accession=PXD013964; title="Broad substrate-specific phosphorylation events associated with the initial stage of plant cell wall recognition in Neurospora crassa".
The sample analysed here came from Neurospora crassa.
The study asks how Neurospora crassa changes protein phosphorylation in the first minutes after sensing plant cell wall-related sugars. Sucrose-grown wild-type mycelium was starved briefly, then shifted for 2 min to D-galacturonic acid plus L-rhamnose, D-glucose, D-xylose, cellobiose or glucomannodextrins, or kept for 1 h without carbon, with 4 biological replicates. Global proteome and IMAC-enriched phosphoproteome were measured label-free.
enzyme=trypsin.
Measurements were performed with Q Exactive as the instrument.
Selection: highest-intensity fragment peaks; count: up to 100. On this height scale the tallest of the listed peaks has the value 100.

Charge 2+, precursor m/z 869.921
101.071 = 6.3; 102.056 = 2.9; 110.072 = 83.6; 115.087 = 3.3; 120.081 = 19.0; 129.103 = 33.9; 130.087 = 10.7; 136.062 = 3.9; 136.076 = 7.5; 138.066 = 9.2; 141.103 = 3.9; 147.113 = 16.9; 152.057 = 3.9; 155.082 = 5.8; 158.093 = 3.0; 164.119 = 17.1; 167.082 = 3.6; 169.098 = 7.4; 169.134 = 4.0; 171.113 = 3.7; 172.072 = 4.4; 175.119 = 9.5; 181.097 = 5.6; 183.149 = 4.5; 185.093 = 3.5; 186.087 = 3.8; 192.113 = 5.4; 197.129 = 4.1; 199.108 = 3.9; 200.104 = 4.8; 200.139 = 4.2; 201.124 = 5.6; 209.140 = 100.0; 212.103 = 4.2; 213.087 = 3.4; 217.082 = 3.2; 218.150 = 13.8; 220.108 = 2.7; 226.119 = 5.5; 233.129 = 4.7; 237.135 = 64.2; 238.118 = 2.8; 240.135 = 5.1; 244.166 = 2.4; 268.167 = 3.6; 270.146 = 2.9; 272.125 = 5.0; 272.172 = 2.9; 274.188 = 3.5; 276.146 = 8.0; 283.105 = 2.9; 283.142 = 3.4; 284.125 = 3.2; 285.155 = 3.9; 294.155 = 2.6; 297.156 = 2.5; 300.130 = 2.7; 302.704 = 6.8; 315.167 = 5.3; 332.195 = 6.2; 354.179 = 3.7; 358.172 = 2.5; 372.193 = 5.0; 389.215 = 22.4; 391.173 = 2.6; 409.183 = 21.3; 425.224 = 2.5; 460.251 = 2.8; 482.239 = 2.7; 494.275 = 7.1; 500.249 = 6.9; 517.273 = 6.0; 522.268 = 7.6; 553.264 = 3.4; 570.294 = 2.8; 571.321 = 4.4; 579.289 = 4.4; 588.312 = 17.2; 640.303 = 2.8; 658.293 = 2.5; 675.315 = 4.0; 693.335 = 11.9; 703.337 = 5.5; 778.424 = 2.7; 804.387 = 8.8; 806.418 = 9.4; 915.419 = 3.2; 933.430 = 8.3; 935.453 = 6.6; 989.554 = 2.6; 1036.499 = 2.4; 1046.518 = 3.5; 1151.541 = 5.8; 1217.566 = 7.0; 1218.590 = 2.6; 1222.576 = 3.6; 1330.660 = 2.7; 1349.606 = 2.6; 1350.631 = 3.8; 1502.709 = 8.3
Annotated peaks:
147.113	y1 +K
218.150	y2 +A
332.195	y3 +N
389.215	y4 +G
517.273	y5 +Q
588.312	y6 +A
703.337	y7 +D
804.387	y8 +T
933.430	y9 +E
1046.518	y10 +I
1217.566	y12 +GN
1330.660	y13 +L
1502.709	y15 +GD
237.135	b2 +HV
294.155	b3 +G
409.183	b4 +D
522.268	b5 +L
579.289	b6 +G
693.335	b7 +N
806.418	b8 +I
935.453	b9 +E
1036.499	b10 +T
1151.541	b11 +D
1222.576	b12 +A
1350.631	b13 +Q
129.103	y1-H2O
130.087	y1-NH3
200.139	y2-H2O
201.124	y2-NH3
315.167	y3-NH3
372.193	y4-NH3
500.249	y5-NH3
915.419	y9-H2O
276.146	b3-H2O
391.173	b4-H2O
675.315	b7-H2O
209.140	a2
494.275	a5
778.424	a8
158.093	internal QG-CO
171.113	internal LG
172.072	internal GN
186.087	internal QG
200.104	internal AQ
217.082	internal TD
272.125	internal VGD
285.155	internal LGN
300.130	internal QGN
101.071	imm Q
102.056	imm E
110.072	imm H
Leading candidate: HVGDLGNIETDAQGNAK
Estimated confidence: secure, 99%
Modified residues: none
Molecular formula: C71H115N23O28
Matched intensity: 73%
Bond coverage: 15 of 16
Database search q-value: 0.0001
Taxon: Neurospora crassa
Neutral mass: 1737.827 Da
Residues the ladder does not order: H1-V2